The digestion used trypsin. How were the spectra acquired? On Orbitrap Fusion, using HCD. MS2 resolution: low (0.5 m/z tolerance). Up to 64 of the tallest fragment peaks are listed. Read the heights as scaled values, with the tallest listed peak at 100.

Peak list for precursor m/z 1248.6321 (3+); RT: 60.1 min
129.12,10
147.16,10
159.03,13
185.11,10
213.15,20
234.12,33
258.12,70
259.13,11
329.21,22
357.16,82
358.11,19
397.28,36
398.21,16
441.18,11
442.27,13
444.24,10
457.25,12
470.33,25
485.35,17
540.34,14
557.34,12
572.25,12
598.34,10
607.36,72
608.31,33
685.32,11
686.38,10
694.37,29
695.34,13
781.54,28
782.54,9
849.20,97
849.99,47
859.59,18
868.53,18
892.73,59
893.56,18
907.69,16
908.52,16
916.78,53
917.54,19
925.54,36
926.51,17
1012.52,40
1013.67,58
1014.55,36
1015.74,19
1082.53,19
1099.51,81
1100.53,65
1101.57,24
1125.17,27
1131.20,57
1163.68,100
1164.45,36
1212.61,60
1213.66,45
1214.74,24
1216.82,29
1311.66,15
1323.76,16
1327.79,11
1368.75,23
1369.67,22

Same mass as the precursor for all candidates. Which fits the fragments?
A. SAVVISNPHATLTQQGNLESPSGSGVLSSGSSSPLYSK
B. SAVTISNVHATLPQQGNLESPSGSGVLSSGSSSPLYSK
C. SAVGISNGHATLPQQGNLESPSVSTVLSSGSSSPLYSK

A. Matched b and y ions: 25 for A, 22 for B and 16 for C.

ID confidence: firm
Peak assignments: 147.16 = y1, 234.12 = y2, 397.28 = y3, 607.36 = y5, 694.37 = y6, 781.54 = y7, 868.53 = y8, 925.54 = y9, 1012.52 = y10, 1099.51 = y11, 1212.61 = y12, 1311.66 = y13, 1368.75 = y14, 849.20 = y18²⁺, 892.73 = y19²⁺, 1013.67 = y21²⁺, 159.03 = b2, 258.12 = b3, 357.16 = b4, 470.33 = b5, 557.34 = b6, 916.78 = b18²⁺, 129.12 = y1-H2O, 1082.53 = y11-NH3, 329.21 = a4, 442.27 = a5, 358.11 = b4 M+1, 608.31 = y5 M+1, 695.34 = y6 M+1, 782.54 = y7 M+1, 926.51 = y9 M+1, 1100.53 = y11 M+1, 1213.66 = y12 M+1, 1369.67 = y14 M+1